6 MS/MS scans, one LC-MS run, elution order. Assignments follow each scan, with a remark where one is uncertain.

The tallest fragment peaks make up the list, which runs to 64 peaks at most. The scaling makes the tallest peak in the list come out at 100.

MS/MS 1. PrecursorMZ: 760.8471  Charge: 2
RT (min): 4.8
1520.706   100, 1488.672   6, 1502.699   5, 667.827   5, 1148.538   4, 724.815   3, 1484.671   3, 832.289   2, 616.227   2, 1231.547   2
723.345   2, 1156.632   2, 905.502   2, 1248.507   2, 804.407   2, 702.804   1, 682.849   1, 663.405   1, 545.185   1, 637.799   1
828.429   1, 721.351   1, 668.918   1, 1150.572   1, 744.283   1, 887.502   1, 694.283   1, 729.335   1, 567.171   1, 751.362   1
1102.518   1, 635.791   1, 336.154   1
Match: DQESALAC[Carbamidomethyl]WGIDR
Est. probability: 0.60
Measured neutral mass: 1519.680 Da
Fragment annotation:
1148.538	y10+
1231.547	b11+

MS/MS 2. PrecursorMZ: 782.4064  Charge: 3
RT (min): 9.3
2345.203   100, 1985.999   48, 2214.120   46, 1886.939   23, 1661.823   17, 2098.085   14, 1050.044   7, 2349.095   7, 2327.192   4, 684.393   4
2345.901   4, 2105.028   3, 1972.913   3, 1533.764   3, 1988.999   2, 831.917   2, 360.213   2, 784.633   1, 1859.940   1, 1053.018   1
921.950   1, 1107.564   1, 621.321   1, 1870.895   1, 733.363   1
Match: LKVYAGNEHNHAAQQPQVLDI
Est. probability: 0.90
Formula: C103H161N31O32 | Organism: Escherichia coli | Measured neutral mass: 2344.197 Da
Fragment annotation:
360.213	y3+
684.393	y6+
1050.044	b19++
1107.564	b20++
1533.764	b14+
1661.823	b15+
1886.939	b17+
1985.999	b18+
2214.120	b20+
2345.203	precursor+

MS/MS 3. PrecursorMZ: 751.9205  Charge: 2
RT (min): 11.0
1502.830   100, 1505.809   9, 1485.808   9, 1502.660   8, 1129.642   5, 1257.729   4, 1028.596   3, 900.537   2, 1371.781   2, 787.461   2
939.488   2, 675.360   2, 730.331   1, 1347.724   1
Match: MNKTQLIDVIAEK
Est. probability: 0.90
Formula: C65H115N17O21S | Organism: Escherichia coli | Measured neutral mass: 1501.826 Da
Fragment annotation:
787.461	y7+
900.537	y8+
1028.596	y9+
1129.642	y10+
1257.729	y11+
1371.781	y12+
1502.830	precursor+

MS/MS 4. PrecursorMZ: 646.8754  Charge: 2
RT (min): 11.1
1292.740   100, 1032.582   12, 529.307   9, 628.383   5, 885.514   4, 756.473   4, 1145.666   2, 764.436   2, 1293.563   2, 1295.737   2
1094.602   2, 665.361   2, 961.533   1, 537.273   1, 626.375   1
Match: FLFEKVPVGTR
Est. probability: 0.99
Formula: C62H97N15O15 | Organism: Escherichia coli | Measured neutral mass: 1291.736 Da
Fragment annotation:
529.307	y5+
537.273	b4+
628.383	y6+
665.361	b5+
756.473	y7+
764.436	b6+
885.514	y8+
1032.582	y9+
1145.666	y10+
1292.740	precursor+

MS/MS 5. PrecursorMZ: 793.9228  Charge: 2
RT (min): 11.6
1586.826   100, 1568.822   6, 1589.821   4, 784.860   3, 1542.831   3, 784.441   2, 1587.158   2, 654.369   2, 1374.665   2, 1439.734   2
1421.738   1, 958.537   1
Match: VIFNKENIGKYDF
Est. probability: 0.90
Formula: C75H111N17O21 | Organism: Escherichia coli | Measured neutral mass: 1585.831 Da
Fragment annotation:
958.537	b8+
1374.665	y11+
1421.738	b12+
1586.826	precursor+

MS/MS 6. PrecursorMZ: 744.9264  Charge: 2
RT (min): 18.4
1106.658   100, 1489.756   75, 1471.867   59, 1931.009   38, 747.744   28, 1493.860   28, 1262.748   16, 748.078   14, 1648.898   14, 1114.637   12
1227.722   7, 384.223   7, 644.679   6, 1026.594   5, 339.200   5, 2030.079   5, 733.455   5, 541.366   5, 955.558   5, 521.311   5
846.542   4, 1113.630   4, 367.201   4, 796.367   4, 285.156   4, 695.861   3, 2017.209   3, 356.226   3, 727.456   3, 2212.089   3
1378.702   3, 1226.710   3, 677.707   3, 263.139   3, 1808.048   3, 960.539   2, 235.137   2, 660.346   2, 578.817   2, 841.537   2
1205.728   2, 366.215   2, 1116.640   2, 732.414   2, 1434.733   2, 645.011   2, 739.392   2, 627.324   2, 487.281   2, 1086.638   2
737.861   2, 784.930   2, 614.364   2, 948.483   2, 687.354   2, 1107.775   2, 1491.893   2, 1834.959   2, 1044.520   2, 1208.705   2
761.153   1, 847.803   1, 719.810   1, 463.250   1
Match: YVLSADIWPLLAK
Est. probability: 0.90
Formula: C73H113N15O18 | Organism: Escherichia coli | Measured neutral mass: 1487.838 Da
Fragment annotation:
263.139	b2+
463.250	b4+
541.366	y5+
727.456	y6+
948.483	b8+
955.558	y8+
1026.594	y9+
1113.630	y10+
1208.705	y11-H2O+
1226.710	y11+
Likely interfering peptide: QVGVPYIIVFLNK [z=2] - b3+ 285.156, b4+ 384.223, y6+ 733.455, y7+ 846.542, y9+ 1106.658, b10+ 1116.640, y10+ 1205.728, y11+ 1262.748

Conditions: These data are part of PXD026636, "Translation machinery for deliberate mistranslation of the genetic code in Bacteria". Source organism: Escherichia coli. Recorded for this sample: material: affinity-purified GFP-mCherry reporter protein; extract: trypsin and chymotrypsin digest. Digested with trypsin. Instrument | timsTOF Pro.